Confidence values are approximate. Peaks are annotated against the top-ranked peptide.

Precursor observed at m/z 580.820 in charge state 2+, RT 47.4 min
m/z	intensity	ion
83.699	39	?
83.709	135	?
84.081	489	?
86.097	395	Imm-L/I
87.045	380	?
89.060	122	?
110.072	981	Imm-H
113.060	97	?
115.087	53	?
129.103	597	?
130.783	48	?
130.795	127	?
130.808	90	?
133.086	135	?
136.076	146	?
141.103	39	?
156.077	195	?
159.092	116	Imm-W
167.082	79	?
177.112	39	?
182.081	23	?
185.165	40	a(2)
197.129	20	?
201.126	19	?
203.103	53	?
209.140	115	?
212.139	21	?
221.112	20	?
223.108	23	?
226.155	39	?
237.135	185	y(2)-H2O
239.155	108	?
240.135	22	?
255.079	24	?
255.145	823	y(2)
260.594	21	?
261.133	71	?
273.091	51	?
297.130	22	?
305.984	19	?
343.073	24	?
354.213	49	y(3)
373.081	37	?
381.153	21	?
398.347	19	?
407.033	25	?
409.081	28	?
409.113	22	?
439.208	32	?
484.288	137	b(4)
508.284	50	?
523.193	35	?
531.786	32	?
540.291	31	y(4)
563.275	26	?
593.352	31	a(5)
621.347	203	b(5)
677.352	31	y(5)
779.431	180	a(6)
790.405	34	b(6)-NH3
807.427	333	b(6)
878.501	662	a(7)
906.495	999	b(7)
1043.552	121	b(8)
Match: IVRDHWVHV
Certainty: very high, 99%
Share of listed intensity explained: 58%
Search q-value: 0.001
Order not shown by the fragments: I1-D4

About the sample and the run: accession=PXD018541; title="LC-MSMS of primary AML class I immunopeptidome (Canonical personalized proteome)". Source species: Homo sapiens. Conditions of this sample: material: leukemic blasts; clinical group: acute myeloid leukemia; extract: MHC class I peptides. Digestion enzyme: none used. Analysis was carried out on Q Exactive HF.